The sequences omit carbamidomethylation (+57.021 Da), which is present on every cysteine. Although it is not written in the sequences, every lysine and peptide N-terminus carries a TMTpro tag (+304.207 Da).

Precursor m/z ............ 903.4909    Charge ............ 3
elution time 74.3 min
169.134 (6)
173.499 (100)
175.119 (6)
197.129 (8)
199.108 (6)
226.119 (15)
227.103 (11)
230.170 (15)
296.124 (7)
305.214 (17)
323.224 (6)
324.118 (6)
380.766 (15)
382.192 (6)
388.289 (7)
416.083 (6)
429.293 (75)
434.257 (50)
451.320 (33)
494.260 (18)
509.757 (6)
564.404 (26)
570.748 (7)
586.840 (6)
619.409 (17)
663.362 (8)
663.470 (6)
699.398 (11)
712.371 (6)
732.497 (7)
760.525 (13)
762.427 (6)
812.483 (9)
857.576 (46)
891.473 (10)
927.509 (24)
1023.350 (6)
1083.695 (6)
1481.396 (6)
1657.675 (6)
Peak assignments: 451.32 [y1 +K], 564.40 [y2 +L], 663.47 [y3 +V], 760.53 [y4 +P], 380.77 [y4 2+], 857.58 [y5 +P], 429.29 [y5 2+], 434.26 [b1 +E], 699.40 [b4 +PPA], 812.48 [b5 +L], 927.51 [b6 +D], 169.13 [PV-CO internal], 197.13 [PV internal], 199.11 [PE-CO internal], 226.12 [PQ internal], 227.10 [PE internal], 494.26 [PPALD internal], 305.21 [intact tag]
Candidate: EPPALDPESQEEPQPPVLK, 99%
Modified residues: only the fixed ones
Molecular formula: C109[13C]14H196N24[15N]4O39
Backbone bonds with an ion: 9 of 18
Neutral mass: 2707.451 Da

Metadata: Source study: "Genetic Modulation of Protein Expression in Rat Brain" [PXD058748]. Derived from Rattus norvegicus. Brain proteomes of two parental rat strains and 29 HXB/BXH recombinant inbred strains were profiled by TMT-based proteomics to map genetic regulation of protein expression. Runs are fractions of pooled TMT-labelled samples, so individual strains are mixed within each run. Conditions of this sample: material: whole brain. The proteins had been digested by trypsin. Peptides were fragmented with HCD and the spectra were recorded on Orbitrap Fusion.